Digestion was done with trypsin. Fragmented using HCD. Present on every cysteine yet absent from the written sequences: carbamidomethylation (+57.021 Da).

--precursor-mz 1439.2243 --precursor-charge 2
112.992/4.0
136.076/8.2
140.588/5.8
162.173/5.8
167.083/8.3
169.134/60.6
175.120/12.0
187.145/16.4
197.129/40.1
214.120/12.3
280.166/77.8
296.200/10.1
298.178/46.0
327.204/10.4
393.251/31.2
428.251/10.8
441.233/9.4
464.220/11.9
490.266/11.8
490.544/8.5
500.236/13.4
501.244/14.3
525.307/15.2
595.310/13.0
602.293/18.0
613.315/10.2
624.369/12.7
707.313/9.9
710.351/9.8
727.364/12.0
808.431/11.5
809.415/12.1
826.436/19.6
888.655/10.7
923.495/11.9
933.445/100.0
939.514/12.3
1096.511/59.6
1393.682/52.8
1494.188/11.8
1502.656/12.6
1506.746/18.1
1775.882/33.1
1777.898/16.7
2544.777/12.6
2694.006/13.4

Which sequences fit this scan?
SDPVTLNVLYGPDLPSIYPSFTYYR
Certainty: near certain, 99%

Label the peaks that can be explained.
* 136.076 = Imm-Y
* 169.134 = internal PV-CO
* 175.120 = y1
* 197.129 = internal PV
* 214.120 = internal NV
* 280.166 = internal PVT-H2O
* 298.178 = internal PVT
* 327.204 = internal LNV
* 428.251 = internal VTLN
* 490.266 = internal NVLY
* 500.236 = b5
* 501.244 = y3
* 525.307 = internal PVTLN
* 595.310 = b6-H2O
* 602.293 = y4
* 613.315 = b6
* 624.369 = internal PVTLNV
* 727.364 = b7
* 808.431 = b8-H2O
* 809.415 = b8-NH3
* 826.436 = b8
* 933.445 = y7
* 939.514 = b9
* 1096.511 = y8
* 1393.682 = y11
* 1506.746 = y12
* 1775.882 = y15

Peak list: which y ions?
y1, y3, y4, y7, y8, y11, y12 and y15.

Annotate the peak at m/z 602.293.
m/z 602.293, ion y4, the last 4 residues (TYYR), charge 1+.

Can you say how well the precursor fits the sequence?
Theoretical m/z = 1439.2209, thus error = +2.4 ppm.